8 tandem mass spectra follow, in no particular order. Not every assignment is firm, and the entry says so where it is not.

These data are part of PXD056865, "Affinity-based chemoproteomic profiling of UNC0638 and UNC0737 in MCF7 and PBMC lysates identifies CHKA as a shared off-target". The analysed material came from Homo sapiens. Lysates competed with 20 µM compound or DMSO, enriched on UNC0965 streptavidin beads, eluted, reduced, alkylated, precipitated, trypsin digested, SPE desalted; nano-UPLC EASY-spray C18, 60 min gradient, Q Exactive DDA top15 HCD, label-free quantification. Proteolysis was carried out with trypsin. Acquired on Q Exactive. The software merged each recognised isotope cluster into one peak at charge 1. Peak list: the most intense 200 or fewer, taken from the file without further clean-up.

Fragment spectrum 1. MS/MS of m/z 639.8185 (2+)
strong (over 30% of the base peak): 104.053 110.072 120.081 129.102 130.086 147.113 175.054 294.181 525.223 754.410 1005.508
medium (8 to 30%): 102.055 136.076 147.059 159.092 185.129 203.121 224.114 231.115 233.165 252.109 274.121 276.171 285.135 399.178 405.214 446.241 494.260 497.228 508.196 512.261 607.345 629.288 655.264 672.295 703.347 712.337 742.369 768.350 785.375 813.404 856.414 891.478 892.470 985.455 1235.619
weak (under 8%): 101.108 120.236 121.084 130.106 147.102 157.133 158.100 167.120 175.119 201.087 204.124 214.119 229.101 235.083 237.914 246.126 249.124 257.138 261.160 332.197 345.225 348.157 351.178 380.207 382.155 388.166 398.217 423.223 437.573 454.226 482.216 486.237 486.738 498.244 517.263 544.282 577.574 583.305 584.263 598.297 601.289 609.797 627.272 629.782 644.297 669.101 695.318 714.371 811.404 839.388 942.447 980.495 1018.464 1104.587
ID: [+43.0058]-MVNHFIAEFK
Confidence: 90%
Intensity explained: 82%
Stretches of unproven order: none
Explained peaks:
- 101.108: imm. K
- 102.055: imm. E
- 104.053: imm. M
- 110.072: imm. H
- 120.081: imm. F
- 121.084: imm. F M+1
- 129.102: y1-H2O
- 130.086: y1-NH3
- 130.106: y1-H2O M+1
- 147.059: a1
- 147.113: y1
- 157.133: int IA-CO
- 175.054: b1
- 185.129: int IA
- 201.087: int AE
- 214.119: int VN
- 224.114: int NH-CO
- 233.165: int FI-CO
- 246.126: a2
- 252.109: int NH
- 257.138: int HF-CO
- 261.160: int FI
- 274.121: b2
- 276.171: y2-H2O
- 285.135: int HF
- 294.181: y2
- 332.197: int FIA
- 348.157: int AEF
- 351.178: int VNH
- 388.166: b3
- 398.217: int HFI
- 399.178: int NHF
- 405.214: y3-H2O
- 423.223: y3
- 446.241: y7 2+
- 494.260: y4
- 497.228: a4
- 498.244: int VNHF
- 508.196: b4-NH3
- 512.261: int NHFI
- 525.223: b4
- 544.282: y9-NH3 2+
- 607.345: y5
- 644.297: a5
- 655.264: b5-NH3
- 672.295: b5
- 754.410: y6
- 768.350: b6-NH3
- 785.375: b6
- 839.388: b7-NH3
- 856.414: b7
- 891.478: y7
- 985.455: b8
- 1005.508: y8
- 1104.587: y9

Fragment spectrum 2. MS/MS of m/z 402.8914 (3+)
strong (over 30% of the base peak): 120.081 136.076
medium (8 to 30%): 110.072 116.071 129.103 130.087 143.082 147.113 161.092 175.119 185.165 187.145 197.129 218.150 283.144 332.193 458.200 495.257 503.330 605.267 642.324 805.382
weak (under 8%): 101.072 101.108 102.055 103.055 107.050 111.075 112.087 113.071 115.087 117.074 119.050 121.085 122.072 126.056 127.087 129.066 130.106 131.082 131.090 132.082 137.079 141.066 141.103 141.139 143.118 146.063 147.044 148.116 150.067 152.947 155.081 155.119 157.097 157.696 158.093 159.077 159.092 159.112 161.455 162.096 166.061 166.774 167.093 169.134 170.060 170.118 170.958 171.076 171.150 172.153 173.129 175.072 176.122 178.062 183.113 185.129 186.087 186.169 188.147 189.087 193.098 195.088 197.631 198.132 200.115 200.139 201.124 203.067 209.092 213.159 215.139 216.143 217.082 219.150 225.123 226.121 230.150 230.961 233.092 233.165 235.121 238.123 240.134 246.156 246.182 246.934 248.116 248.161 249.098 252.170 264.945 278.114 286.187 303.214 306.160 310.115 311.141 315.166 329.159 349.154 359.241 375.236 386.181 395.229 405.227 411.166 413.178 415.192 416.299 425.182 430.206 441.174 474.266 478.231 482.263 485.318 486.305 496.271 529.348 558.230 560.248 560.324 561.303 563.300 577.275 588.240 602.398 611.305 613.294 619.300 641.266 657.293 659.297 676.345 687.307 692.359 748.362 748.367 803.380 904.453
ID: [+43.0058]-REEFVSIKR
Confidence: 80%
Other contenders: something else (prob. 20%)
Explained peaks:
- 101.108: imm. K
- 102.055: imm. E
- 112.087: imm. R-NH3
- 120.081: imm. F
- 121.085: imm. F M+1
- 158.093: y1-NH3
- 175.119: y1
- 176.122: y1 M+1
- 200.115: b1
- 200.139: y3-NH3 2+
- 252.170: y4 2+
- 286.187: y2-NH3
- 303.214: y2
- 329.159: b2
- 375.236: y6 2+
- 416.299: y3
- 430.206: a3
- 441.174: b3-NH3
- 458.200: b3
- 485.318: y4-H2O
- 486.305: y4-NH3
- 503.330: y4
- 577.275: a4
- 588.240: b4-NH3
- 602.398: y5
- 605.267: b4
- 687.307: b5-NH3
- 904.453: b7

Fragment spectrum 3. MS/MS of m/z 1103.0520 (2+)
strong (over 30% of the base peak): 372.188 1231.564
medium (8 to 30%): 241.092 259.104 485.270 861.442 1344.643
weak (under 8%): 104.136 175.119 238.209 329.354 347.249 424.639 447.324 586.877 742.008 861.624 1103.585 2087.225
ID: [+43.0058]-TNLIVNYLPQNMTQDELR
Confidence: 40%
Other contenders: something else (prob. 60%)
Explained peaks:
- 175.119: y1
- 241.092: b2-H2O
- 259.104: b2
- 372.188: b3
- 485.270: b4
- 861.442: b7
- 1231.564: y10
- 1344.643: y11

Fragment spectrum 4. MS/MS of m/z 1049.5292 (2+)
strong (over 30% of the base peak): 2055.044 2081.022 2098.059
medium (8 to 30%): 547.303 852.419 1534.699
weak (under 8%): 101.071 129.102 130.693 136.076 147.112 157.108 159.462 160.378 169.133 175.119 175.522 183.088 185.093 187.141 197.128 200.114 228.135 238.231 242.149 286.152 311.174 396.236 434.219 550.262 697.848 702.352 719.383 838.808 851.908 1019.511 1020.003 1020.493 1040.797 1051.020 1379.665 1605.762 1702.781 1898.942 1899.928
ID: [+43.0058]-RPVPPEVAQQYQDIMQR
Confidence: 40%
Other contenders: something else (prob. 60%)
Explained peaks:
- 101.071: imm. Q
- 136.076: imm. Y
- 157.108: y1-H2O
- 175.119: y1
- 200.114: b1
- 286.152: y2-NH3
- 396.236: b3
- 434.219: y3
- 547.303: y4
- 702.352: b6-NH3
- 719.383: b6
- 851.908: y14 2+
- 1379.665: y11
- 1605.762: y13
- 1898.942: y16
- 2098.059: precursor

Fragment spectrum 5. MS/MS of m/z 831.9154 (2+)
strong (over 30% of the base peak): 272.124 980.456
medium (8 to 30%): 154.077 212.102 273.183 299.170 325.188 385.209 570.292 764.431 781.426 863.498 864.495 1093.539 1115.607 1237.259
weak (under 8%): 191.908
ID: [+43.0058]-DLLNALPNMFTNTR
Confidence: 40%
Other contenders: something else (prob. 60%)
Explained peaks:
- 212.102: int PN
- 272.124: b2
- 299.170: int LNA
- 325.188: int LPN
- 385.209: b3
- 570.292: b5
- 980.456: y8
- 1093.539: y9

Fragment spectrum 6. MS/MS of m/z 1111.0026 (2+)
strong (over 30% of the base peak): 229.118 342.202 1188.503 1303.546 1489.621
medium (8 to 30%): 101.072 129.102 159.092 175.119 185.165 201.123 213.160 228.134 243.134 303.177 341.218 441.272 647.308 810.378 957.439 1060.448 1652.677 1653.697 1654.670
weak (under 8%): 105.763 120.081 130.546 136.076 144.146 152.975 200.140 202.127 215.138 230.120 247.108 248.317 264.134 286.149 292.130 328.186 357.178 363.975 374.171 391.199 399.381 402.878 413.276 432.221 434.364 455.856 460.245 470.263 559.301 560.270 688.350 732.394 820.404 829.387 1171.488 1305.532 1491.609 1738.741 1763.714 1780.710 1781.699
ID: VELVQYWDQCFYSQEQR
Confidence: 99%
Intensity explained: 85%
Stretches of unproven order: V1-E2
Explained peaks:
- 101.072: imm. Q
- 120.081: imm. F
- 136.076: imm. Y
- 159.092: imm. W
- 175.119: y1
- 185.165: int LV-CO
- 200.140: int VQ-CO
- 201.123: a2
- 202.127: a2 M+1
- 213.160: int LV
- 215.138: int EL-CO
- 228.134: int VQ
- 229.118: b2
- 230.120: b2 M+1
- 243.134: int EL
- 264.134: int QY-CO
- 286.149: y2-NH3
- 292.130: int QY
- 303.177: y2
- 341.218: int LVQ
- 342.202: b3
- 391.199: int VQY
- 413.276: a4
- 432.221: y3
- 441.272: b4
- 470.263: int ELVQ
- 560.270: y4
- 647.308: y5
- 732.394: b6
- 810.378: y6
- 957.439: y7
- 1060.448: y8
- 1171.488: y9-NH3
- 1188.503: y9
- 1303.546: y10
- 1489.621: y11
- 1652.677: y12
- 1763.714: y13-NH3
- 1780.710: y13
- 1781.699: y13 M+1

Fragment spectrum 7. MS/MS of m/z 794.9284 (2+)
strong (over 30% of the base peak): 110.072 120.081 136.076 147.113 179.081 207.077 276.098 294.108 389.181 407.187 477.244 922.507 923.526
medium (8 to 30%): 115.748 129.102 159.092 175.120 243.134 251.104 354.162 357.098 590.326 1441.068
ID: [+43.0058]-YSLFLPLHELWK
Confidence: 35%
Other contenders: something else (prob. 65%)
Explained peaks:
- 110.072: imm. H
- 120.081: imm. F
- 129.102: y1-H2O
- 136.076: imm. Y
- 147.113: y1
- 159.092: imm. W
- 179.081: a1
- 207.077: b1
- 243.134: int EL
- 276.098: b2-H2O
- 294.108: b2
- 389.181: b3-H2O
- 407.187: b3
- 477.244: int PLHE
- 590.326: int PLHEL
- 922.507: y7

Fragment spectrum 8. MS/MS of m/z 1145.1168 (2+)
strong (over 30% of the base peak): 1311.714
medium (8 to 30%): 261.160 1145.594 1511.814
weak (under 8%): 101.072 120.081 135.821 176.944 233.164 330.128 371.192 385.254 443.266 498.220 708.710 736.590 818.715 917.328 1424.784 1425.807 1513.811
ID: LFLEQFSIPTCVLNGELPLR
Confidence: 90%
Intensity explained: 68%
Stretches of unproven order: L1-F2, L3-F6, P9-L17, P18-R20
Explained peaks:
- 101.072: imm. Q
- 120.081: imm. F
- 233.164: a2
- 261.160: b2
- 371.192: int LEQ
- 385.254: y3
- 1311.714: y12
- 1424.784: y13
- 1511.814: y14